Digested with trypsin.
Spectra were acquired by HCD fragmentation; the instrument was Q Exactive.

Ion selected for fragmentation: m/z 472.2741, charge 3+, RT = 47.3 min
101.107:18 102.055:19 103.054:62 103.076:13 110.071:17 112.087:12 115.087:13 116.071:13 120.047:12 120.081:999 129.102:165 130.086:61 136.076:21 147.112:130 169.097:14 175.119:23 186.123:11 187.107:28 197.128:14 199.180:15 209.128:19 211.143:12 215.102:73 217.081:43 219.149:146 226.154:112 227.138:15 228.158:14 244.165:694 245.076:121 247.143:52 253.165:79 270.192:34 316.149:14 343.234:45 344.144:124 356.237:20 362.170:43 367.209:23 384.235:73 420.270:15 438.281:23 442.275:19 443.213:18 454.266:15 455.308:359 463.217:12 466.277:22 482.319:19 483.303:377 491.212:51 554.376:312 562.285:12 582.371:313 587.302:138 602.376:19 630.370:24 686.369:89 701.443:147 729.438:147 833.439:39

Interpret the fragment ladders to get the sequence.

The precursor sits at m/z 472.2741 with charge 3+, so the neutral mass is 1413.800 Da.

y ladder as read from the C-terminus, with water plus a proton (19.018) as the base:
y1 147.112: +128.094 = K
y2 244.165: +97.053 = P
y3 343.234: +99.069 = V
y5 587.302: +244.068 = a gap that could be D + E
y6 686.369: +99.067 = V
y7 833.439: +147.070 = F
The whole peptide (MH+) lies 581.37 above the last y ion, matching a gap that this step does not resolve

b series from the N-terminal end, starting value H+ (1.007):
b2 270.192: +269.185 = a gap that could be L/I + R
b ion 384.235: +114.043 = maybe N, or G + G
b ion 483.303: +99.068 = V
b ion 582.371: +99.068 = V
b ion 729.438: +147.067 = F

From these steps alone: <gap 269.185><gap 114.043>VVFV<gap 244.068>VPK.

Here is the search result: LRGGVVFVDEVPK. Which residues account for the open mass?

269.185 = LR (calculated 269.185)
114.043 = GG (calculated 114.043)
244.068 = DE (calculated 244.070)
Total: 1413.798 Da calculated, 1413.800 Da from the precursor.

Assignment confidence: very high, 99%
Assigned peaks: 101.107 is immonium K, 102.055 is immonium E, 112.087 is immonium R-NH3, 120.081 is immonium F, 129.102 is y1-H2O, 130.086 is y1-NH3, 147.112 is y1, 187.107 is int(VD-CO), 197.128 is int(VP), 215.102 is int(VD), 217.081 is int(DE-CO), 219.149 is int(VF-CO), 226.154 is y2-H2O, 227.138 is y2-NH3, 244.165 is y2, 245.076 is int(DE), 247.143 is int(VF), 253.165 is b2-NH3, 270.192 is b2, 343.234 is y3, 344.144 is int(VDE), 356.237 is a4, 362.170 is int(FVD), 367.209 is b4-NH3, 384.235 is b4, 443.213 is int(VDEV), 454.266 is y4-H2O, 455.308 is a5, 483.303 is b5, 491.212 is int(FVDE), 554.376 is a6, 582.371 is b6, 587.302 is y5, 686.369 is y6, 701.443 is a7, 729.438 is b7, 833.439 is y7